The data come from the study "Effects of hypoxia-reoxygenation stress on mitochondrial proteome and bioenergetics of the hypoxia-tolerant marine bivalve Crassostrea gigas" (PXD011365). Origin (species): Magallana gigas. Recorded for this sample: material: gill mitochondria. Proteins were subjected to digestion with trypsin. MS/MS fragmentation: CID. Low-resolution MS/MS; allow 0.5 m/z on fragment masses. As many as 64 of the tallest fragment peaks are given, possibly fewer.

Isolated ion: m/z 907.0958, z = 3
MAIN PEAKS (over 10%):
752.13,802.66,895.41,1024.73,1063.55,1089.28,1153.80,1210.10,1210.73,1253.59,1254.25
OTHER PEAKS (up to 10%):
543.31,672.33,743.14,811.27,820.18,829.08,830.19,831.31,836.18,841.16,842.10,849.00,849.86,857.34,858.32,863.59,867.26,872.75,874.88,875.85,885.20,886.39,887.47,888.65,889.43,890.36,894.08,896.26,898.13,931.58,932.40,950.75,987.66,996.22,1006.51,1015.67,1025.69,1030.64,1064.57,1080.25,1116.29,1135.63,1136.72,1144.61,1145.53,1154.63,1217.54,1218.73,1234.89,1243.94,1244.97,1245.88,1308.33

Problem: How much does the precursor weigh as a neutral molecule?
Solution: 2718.266 Da [(m/z − 1.00728) × 3].

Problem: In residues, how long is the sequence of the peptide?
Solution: 25 amino acid residues.

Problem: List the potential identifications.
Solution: NVSLEEGEEETPKTLGGENEETLSK
Probability correct: 0.99
Lower-ranked matches: none close

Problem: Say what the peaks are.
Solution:
1253.59	y23++
1153.80	y21++
752.13	y14++
1024.73	y19++
1089.28	y20++
802.66	y15++
1210.10	y22++
1063.55	y10+
1244.97	y23-NH3++ or y23-H2O++
1217.54	b11+
829.08	b15++
1116.29	b10+
858.32	b8+
857.34	b16++
932.40	y8-NH3+
1064.57	y10+ 13C
1006.51	y9+
1218.73	b11+ 13C
672.33	b6+

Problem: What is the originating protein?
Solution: Dynein heavy chain, cytoplasmic (CGI_10004652, K1QHK9), residues 2576 to 2600 (other genes whose proteins hold it: 2).

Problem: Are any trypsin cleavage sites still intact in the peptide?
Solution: 1: after K13.